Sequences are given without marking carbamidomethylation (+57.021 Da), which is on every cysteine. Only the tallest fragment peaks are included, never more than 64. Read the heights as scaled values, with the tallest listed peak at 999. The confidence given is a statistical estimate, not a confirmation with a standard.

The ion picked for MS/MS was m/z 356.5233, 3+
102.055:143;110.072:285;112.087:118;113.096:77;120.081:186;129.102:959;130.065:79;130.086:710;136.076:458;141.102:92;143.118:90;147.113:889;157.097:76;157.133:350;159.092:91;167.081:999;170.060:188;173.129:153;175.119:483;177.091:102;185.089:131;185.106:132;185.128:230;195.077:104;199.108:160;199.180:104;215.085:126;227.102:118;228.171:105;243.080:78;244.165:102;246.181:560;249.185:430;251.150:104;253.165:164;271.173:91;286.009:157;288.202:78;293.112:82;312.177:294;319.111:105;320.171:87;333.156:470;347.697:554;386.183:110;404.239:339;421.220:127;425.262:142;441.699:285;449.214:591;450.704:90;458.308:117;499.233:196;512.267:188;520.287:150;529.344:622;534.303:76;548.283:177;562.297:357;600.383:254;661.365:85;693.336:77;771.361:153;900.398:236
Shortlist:
#1 EMIRYEVK [99%]
PTMs: none; Elemental formula: C47H78N12O14S; Error: -0.0 ppm; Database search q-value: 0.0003; Taxon: Mus musculus; Order taken from the database: E1-M2, R4-Y5
What each peak is:
- 147.11: y(1)
- 246.18: y(2)
- 347.70: y(5) 2+
- 404.24: y(6) 2+
- 693.34: b(5)
- 129.10: y(1)-H2O
- 130.09: y(1)-NH3
- 228.17: y(2)-H2O
- 243.08: b(2)-H2O
- 512.27: b(4)-H2O
- 102.06: a(1)
- 449.21: int(RYE)
- 548.28: int(RYEV)
- 562.30: int(IRYE)
- 112.09: imm. R-NH3
- 136.08: imm. Y

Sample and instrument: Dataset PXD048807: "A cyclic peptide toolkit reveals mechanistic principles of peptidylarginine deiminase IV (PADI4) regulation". The sample is from Mus musculus. Peptides were produced with trypsin as the protease. Acquisition details: instrument Q Exactive, fragmentation HCD.